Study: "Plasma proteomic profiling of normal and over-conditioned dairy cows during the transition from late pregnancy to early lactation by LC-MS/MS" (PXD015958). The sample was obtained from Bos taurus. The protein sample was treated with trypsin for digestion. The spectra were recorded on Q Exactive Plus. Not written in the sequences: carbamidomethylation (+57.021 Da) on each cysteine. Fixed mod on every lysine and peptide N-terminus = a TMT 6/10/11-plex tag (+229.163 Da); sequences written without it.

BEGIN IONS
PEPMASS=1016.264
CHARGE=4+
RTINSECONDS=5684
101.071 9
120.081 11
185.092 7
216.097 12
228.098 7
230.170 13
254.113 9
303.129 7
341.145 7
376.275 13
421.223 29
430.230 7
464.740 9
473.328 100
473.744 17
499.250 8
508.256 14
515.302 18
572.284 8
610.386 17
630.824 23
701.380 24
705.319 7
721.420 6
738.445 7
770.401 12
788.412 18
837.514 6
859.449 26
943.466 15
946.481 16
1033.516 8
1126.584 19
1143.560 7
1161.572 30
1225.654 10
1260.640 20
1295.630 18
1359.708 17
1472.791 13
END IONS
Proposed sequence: DGLWSASSQVVLPSSSAFQGPDDYLVCEVQHPK
Est. probability: 99%
Molecular formula: C175[13C]8H279N43[15N]2O57S
Explained intensity: 77%
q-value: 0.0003
Precursor neutral mass: 4061.027 Da
Matched peaks:
101.071  immonium Q
120.081  immonium F
185.092  int. PS
216.097  int. SQ
230.170  intact tag
303.129  int. SSQ
376.275  y1
473.328  y2
515.302  b3
610.386  y3
701.380  b4
721.420  y4-NH3
738.445  y4
770.401  b5-H2O
788.412  b5
837.514  y5
859.449  b6
943.466  y14^2+
946.481  b7
1033.516  b8
1126.584  y7
1143.560  b9-H2O
1161.572  b9
1225.654  y8
1260.640  b10
1295.630  y21^2+
1359.708  b11
1472.791  b12